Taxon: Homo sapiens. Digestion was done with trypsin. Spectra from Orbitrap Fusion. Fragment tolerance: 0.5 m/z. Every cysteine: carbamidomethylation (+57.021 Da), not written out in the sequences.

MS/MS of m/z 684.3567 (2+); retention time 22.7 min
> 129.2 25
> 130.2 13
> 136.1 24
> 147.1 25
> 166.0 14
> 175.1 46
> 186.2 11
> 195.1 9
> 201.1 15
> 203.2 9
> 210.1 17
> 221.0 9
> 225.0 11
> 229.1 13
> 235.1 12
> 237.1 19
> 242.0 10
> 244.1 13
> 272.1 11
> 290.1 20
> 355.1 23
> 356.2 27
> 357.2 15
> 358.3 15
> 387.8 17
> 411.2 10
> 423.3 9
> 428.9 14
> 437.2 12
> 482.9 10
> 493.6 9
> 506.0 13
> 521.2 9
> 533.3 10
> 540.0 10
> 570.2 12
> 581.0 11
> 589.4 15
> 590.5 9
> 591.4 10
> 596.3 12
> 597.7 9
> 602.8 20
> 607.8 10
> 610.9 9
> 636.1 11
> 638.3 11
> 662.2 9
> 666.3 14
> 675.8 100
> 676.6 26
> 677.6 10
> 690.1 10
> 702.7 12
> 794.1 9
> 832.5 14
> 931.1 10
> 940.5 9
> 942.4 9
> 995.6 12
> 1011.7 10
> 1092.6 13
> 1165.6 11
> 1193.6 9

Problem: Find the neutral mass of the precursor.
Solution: Computed: 1366.699 Da. Method: (m/z − 1.00728) × 2.

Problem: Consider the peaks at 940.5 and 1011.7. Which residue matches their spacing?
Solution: The spacing of 71.2 matches alanine (A), whose residue mass is 71.0.

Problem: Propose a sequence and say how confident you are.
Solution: RAEAIGYAYPTR (99%)

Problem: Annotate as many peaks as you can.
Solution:
175.1 → y1
940.5 → y8
1011.7 → y9
832.5 → b8
995.6 → b9
1092.6 → b10
1193.6 → b11
355.1 → y3-H2O
356.2 → y3-NH3
210.1 → b2-H2O
411.2 → b4-NH3
129.2 → a1
675.8 → precursor-H2O++
136.1 → imm(Y)

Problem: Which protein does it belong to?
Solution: UPF0764 protein C16orf89 (C16orf89, Q6UX73), residues 237 to 248.

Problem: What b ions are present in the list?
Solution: b8, b9, b10 and b11.

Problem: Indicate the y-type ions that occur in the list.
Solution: y1, y8 and y9.

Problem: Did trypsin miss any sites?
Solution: 1, C-terminal to R1.